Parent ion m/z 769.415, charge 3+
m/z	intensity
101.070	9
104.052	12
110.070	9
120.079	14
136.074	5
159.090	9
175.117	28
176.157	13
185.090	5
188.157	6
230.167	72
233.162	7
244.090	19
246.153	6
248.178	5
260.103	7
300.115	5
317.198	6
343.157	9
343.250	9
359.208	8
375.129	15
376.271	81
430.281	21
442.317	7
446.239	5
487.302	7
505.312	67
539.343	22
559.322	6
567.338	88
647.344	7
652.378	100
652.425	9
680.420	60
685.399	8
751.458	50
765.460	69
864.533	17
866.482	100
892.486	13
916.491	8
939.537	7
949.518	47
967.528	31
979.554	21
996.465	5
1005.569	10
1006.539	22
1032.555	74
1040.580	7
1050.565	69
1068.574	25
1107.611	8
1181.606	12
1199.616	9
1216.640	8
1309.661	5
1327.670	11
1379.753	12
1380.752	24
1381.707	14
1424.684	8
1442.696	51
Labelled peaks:
| m/z | ion |
|---|---|
| 376.271 | y1 |
| 505.312 | y2 |
| 652.378 | y3 |
| 765.460 | y4 |
| 864.533 | y5 |
| 979.554 | y6 |
| 1107.611 | y7 |
| 343.250 | b1 |
| 430.281 | b2 |
| 567.338 | b3 |
| 680.420 | b4 |
| 751.458 | b5 |
| 866.482 | b6 |
| 967.528 | b7 |
| 1068.574 | b8 |
| 1199.616 | b9 |
| 1327.670 | b10 |
| 1442.696 | b11 |
| 487.302 | y2-H2O |
| 949.518 | b7-H2O |
| 1050.565 | b8-H2O |
| 1181.606 | b9-H2O |
| 1309.661 | b10-H2O |
| 1424.684 | b11-H2O |
| 539.343 | a3 |
| 652.425 | a4 |
| 939.537 | a7 |
| 1040.580 | a8 |
| 244.090 | QD internal |
| 260.103 | MQ internal |
| 343.157 | QDV internal |
| 375.129 | MQD internal |
| 101.070 | imm(Q) |
| 104.052 | imm(M) |
| 110.070 | imm(H) |
| 120.079 | imm(F) |
| 230.167 | cleaved tag |
Possible identities:
#1 (+229.16)-LSHLADTTMQDVLFEK(+229.16) [high, 99%]
Chemical formula: C97[13C]8H170N22[15N]2O31S | Share of listed intensity explained: 78% | Bond coverage: 15 of 15 | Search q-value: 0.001 | Precursor neutral mass: 2305.223 Da | Order not shown by the fragments: none

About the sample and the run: Biological source: Nematostella vectensis. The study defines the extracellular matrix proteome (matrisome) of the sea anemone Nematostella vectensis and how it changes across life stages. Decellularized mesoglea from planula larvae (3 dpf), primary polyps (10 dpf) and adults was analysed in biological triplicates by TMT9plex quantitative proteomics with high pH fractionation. Recorded for this sample: material: decellularized mesoglea (extracellular matrix). Proteolysis was carried out with trypsin. The instrument used was Q Exactive.